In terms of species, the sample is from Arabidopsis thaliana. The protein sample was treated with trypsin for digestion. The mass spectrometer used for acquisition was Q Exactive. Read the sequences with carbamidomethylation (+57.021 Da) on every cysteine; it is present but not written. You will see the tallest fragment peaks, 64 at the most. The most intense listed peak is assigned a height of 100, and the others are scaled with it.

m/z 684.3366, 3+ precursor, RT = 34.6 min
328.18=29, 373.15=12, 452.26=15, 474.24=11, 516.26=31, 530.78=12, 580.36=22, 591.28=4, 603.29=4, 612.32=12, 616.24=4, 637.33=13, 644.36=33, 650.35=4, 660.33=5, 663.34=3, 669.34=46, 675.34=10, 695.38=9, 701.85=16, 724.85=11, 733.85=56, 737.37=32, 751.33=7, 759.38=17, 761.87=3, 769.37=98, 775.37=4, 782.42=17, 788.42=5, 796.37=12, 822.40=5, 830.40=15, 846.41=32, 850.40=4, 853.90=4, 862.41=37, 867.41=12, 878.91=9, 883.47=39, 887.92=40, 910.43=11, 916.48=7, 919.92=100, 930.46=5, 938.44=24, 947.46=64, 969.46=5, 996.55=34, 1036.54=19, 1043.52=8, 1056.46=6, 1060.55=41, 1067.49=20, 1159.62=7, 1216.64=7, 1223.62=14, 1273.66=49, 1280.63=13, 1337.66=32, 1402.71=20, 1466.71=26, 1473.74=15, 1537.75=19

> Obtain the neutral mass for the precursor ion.
Take the m/z, subtract 1.00728, multiply what remains by 3, and you get 2049.988 Da.

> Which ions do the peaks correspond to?
y4+ 516.26, y5+ 644.36, y6+ 759.38, y7+ 846.41, y8+ 947.46, y8++ 474.24, y9+ 1060.55, y9++ 530.78, y10+ 1223.62, y10++ 612.32, y11+ 1280.63, y12+ 1337.66, y12++ 669.34, y13+ 1466.71, y13++ 733.85, y14+ 1537.75, y14++ 769.37, y15++ 862.41, y16++ 919.92, y17++ 969.46, y4-CH4SO+ 452.26, y5-CH4SO+ 580.36, y6-CH4SO+ 695.38, y7-CH4SO+ 782.42, y8-CH4SO+ 883.47, y9-CH4SO+ 996.55, y9-NH3+ 1043.52, y10-CH4SO+ 1159.62, y11-CH4SO+ 1216.64, y12-CH4SO+ 1273.66, y12-CH4SO++ 637.33, y12-H2O++ 660.33, y13-CH4SO+ 1402.71, y13-CH4SO++ 701.85, y13-H2O++ 724.85, y14-CH4SO+ 1473.74, y14-CH4SO++ 737.37, y15-NH3++ 853.90, internal DWA 373.15

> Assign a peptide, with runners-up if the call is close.
LVDWAEGGYLTSDKPM[Oxidation]PR (99%)